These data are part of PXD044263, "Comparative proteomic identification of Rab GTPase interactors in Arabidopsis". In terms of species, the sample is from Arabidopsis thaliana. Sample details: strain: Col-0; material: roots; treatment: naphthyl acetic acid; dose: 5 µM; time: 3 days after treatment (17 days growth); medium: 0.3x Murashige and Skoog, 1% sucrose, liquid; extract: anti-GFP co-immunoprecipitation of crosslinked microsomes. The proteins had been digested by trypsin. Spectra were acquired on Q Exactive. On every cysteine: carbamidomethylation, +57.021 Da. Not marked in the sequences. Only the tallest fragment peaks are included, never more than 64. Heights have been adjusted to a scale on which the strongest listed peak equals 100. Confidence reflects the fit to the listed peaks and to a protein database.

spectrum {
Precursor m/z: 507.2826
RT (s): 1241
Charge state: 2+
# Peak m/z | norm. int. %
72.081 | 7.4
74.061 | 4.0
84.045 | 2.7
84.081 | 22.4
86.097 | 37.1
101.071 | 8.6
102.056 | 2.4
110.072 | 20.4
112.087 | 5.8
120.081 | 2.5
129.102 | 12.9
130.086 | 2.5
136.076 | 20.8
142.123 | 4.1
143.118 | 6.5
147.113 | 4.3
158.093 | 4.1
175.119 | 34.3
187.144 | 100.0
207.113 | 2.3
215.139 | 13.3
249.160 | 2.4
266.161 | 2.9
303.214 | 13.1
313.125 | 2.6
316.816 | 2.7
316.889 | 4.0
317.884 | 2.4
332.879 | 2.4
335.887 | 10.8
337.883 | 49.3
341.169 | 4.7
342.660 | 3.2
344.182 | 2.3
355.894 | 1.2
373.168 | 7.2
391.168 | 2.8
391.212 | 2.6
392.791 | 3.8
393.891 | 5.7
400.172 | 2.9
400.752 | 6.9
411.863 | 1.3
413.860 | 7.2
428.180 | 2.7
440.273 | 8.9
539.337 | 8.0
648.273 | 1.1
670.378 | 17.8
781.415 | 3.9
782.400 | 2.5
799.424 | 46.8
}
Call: TIEMVHKR
Match confidence: 99%
Formula: C43H76N14O12S
Calculated mass: 1012.5488 Da
Precursor mass error: +1.8 ppm
Intensity explained: 65%
Bond coverage: 6 of 7
Measured neutral mass: 1012.551 Da
Order taken from the database: T1-I2
Labelled peaks: imm. V at 72.081, a1 at 74.061, imm. E-H2O at 84.045, imm. K-NH3 at 84.081, imm. L/I at 86.097, imm. E at 102.056, imm. H at 110.072, imm. R-NH3 at 112.087, y1-NH3 at 158.093, y1 at 175.119, a2 at 187.144, b2 at 215.139, internal-HK at 266.161, y2 at 303.214, b3 at 344.182, y6-H2O++ at 391.212, y3 at 440.273, y4 at 539.337, y5 at 670.378, y6-H2O at 781.415, y6-NH3 at 782.400, y6 at 799.424